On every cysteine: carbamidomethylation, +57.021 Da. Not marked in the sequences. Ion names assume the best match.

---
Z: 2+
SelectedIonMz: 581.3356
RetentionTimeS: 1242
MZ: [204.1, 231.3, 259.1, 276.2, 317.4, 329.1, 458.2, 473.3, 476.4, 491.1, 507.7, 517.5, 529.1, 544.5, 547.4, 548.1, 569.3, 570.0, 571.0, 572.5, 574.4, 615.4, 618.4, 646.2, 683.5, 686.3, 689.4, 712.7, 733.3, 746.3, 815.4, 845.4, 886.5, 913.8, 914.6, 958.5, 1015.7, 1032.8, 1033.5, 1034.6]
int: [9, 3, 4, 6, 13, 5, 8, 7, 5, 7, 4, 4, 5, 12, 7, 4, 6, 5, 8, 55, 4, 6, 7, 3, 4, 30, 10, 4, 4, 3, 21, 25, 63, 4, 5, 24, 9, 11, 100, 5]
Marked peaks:
y_2+	204.1
b_2-NH3+	259.1
b_2+	276.2
y_3+	317.4
b_3-H2O+	329.1
b_4-H2O+	458.2
y_5+	473.3
b_4+	476.4
y_11++	517.5
y_6+	544.5
b_5+	547.4
prec-H2O++	572.5
y_7+	615.4
b_6+	618.4
y_8+	686.3
b_7+	689.4
b_8+	746.3
y_9+	815.4
b_9+	845.4
y_10+	886.5
b_10+	958.5
b_11+	1015.7
y_11+	1033.5
y_11+ M+1	1034.6
Leading candidate: KFAEAAAGVLGK
Chance of being right: 99%
Other contenders: none
Elemental formula: C53H88N14O15 | Mass error: +1.1 ppm | Share of listed intensity explained: 84% | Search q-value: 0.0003 | Residues the ladder does not order: none

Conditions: The study covers Acetobacterium wieringae and Anaerotignum neopropionicum DSM 3847. Conditions of this sample: strain: Acetobacterium wieringae strain JM + Anaerotignum neopropionicum DSM 3847; material: cell pellet; treatment: carbon monoxide with 20 mM acetate; medium: basal medium with 1 mM formate, 0.1 g/L yeast extract, 20 mM acetate, CO/N2/CO2 (50:30:20) headspace; time: day 4; extract: SDS lysate, in-gel trypsin digest; fraction: gel slice 1. Cleaved with trypsin. Instrument: LTQ Orbitrap; fragmentation: CID. Fragment masses are of low resolution, good to about 0.5 m/z.